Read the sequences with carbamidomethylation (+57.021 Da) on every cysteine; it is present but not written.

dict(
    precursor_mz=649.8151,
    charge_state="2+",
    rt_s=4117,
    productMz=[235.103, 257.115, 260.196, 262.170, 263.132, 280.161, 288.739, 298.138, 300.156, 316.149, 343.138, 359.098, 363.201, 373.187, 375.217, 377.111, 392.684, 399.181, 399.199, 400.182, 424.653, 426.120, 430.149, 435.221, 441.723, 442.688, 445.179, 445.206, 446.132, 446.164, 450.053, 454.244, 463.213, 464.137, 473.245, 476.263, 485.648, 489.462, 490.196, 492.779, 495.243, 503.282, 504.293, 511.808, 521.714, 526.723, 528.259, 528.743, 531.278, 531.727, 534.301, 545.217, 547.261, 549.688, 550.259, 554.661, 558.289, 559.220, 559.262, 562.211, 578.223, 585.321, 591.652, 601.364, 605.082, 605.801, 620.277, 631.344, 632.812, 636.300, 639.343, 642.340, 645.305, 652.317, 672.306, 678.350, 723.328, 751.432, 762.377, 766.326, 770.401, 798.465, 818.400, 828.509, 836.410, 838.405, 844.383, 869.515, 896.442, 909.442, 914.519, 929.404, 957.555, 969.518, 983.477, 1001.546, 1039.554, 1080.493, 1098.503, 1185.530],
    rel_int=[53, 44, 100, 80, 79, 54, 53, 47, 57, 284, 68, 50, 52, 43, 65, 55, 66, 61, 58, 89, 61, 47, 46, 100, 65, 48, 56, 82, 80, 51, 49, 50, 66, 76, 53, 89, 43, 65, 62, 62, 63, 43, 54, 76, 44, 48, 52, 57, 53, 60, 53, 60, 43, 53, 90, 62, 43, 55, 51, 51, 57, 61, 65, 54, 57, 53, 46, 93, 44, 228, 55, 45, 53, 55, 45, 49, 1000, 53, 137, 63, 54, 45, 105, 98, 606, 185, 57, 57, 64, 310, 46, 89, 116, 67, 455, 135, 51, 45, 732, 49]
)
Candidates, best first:
1. SLDFLSCTDLK | confident, 99%
PTMs: only the fixed ones; Elemental formula: C56H91N13O20S; Mass error: -5.2 ppm; Intensity explained: 45%; Bonds covered: 8 of 10; Protein match: N-acetylneuraminate lyase (NPL, Q29RY9); Position in protein: 302-312; Organism: Bos taurus; Neutral mass: 1297.616 Da
Fragment ions: y2 (260.196), b3-H2O (298.138), b3 (316.149), int CTD-H2O (359.098), y3 (375.217), int CTD (377.111), a4 (435.221), b4-H2O (445.206), b4 (463.213), int SCTD (464.137), y4 (476.263), int CTDL (490.196), b5-H2O (558.289), y5 (636.300), y6 (723.328), y7-H2O (818.400), y7 (836.410), y8 (983.477), y9-H2O (1080.493), y9 (1098.503)

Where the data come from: In terms of species, the sample is from Bos taurus. Sample conditions: strain: Holstein (donor dams); material: pooled embryos; setting: developed in vivo; time: blastocyst. For digestion, trypsin was used. The data come from timsTOF Pro.